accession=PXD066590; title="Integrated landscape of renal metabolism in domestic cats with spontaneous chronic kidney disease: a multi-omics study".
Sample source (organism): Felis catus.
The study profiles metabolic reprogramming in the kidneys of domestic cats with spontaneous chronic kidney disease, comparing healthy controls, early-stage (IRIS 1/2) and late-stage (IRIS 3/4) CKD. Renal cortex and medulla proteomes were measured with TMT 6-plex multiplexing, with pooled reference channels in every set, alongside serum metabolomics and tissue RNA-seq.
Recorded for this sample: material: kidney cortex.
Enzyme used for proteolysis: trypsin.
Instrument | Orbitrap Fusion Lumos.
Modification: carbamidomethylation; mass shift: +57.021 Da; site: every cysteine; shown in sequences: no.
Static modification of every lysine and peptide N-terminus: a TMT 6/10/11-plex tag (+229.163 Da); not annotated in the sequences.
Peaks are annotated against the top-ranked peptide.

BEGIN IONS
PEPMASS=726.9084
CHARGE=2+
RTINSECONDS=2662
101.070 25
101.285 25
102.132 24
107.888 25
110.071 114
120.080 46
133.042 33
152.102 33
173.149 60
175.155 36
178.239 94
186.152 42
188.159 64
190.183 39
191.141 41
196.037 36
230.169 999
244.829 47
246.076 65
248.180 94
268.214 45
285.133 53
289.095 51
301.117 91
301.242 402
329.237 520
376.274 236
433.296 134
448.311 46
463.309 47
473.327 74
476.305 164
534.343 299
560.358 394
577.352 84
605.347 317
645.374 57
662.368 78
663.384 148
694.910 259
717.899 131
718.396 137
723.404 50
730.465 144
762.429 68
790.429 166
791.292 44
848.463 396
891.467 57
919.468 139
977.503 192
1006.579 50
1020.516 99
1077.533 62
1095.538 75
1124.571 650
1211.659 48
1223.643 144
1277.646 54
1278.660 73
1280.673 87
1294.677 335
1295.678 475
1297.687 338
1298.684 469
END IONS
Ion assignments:
376.274	y1
433.296	y2
534.343	y3
663.384	y4
848.463	y6
977.503	y7
1124.571	y8
329.237	b1
476.305	b2
605.347	b3
662.368	b4
790.429	b5
919.468	b6
1020.516	b7
1077.533	b8
645.374	y4-H2O
301.242	a1
448.311	a2
577.352	a3
762.429	a5
891.467	a6
717.899	precursor-H2O 2+
718.396	precursor-NH3 2+
101.070	immonium Q
120.080	immonium F
230.169	cleaved tag
Call: VFEGQETGK, 99%
Mods: only the fixed ones
Calculated mass: 1451.8026 Da
Error: -0.2 ppm
Explained intensity: 57%
Cleavages seen: 8 of 8
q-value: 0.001
Specificity: one end was not made by the enzyme
Order not fixed by the main ion series: none